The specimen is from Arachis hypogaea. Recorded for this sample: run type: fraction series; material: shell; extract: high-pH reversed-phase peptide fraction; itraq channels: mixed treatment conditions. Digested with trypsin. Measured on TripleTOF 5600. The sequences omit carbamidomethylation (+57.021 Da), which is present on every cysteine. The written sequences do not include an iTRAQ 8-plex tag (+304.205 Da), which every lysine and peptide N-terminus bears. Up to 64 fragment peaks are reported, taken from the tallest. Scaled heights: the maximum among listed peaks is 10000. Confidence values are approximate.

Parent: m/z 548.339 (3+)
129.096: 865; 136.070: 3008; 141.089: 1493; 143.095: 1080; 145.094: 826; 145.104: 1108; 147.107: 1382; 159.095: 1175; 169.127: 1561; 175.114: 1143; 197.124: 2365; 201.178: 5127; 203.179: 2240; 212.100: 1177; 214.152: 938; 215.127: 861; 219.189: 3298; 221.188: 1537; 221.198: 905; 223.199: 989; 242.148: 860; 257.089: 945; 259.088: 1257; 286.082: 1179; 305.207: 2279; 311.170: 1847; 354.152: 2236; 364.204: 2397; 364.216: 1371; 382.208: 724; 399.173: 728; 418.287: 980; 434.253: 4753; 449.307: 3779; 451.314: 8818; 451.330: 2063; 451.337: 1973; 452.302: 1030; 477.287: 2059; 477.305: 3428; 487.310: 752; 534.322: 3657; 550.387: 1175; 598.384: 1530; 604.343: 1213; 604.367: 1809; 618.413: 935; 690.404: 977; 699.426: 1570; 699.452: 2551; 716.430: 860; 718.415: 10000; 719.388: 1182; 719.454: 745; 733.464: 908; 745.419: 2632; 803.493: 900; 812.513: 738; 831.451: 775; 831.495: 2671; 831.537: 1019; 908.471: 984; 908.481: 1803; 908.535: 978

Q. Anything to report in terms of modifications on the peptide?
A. No modifications to list.

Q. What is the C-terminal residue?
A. K (lysine).

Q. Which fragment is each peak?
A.
y1 +K: 451.31
y2 +F: 598.38
y3 +T: 699.43
y4 +L: 812.51
b1 +E: 434.25
b3 +LG: 604.37
b4 +N: 718.42
b5 +I: 831.50
a4: 690.40
a5: 803.49

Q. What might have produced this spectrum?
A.
1. ELGNILTFK (confidence 0.99)

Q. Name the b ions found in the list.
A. b1, b3, b4 and b5.

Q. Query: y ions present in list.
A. y1, y2, y3 and y4.

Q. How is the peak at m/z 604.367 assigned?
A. At m/z 604.367 the ion is b3, which denotes the first 3 residues (ELG), charge 1+.

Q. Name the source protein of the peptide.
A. NAD(P)-binding domain-containing protein (Ahy_B03g061681, A0A444ZRI4), residues 77 to 85.